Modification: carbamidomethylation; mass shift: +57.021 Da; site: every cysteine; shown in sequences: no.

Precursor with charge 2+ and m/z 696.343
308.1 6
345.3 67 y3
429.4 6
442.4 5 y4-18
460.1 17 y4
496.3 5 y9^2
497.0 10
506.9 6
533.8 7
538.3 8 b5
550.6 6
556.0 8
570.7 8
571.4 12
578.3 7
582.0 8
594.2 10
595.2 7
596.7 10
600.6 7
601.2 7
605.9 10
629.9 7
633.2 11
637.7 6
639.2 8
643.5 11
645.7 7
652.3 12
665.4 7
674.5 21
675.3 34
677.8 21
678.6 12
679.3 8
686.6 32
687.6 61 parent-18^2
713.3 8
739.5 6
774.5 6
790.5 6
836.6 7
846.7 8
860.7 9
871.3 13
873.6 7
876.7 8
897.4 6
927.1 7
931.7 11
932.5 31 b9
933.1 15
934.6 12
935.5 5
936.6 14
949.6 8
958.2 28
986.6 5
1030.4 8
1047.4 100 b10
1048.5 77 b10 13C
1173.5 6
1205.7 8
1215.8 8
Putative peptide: AMVVHVGTDDLGR plus a sodium ion in place of a proton (+21.982 Da), site not determined (0.90)
Source protein: Superoxide dismutase [Cu-Zn] (M408DRAFT_15679, A0A0C3BF15)
Protein's organism: Serendipita vermifera
Neutral mass: 1390.671 Da

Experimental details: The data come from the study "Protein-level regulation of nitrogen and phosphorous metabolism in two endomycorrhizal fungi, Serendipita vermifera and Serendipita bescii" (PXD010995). Organism(s): Serendipita vermifera MAFF 305830. Conditions of this sample: method: 2D LC-MS/MS, LTQ Orbitrap. Proteolysis was carried out with trypsin. Fragments were measured at unit resolution, so match them within 0.5 m/z.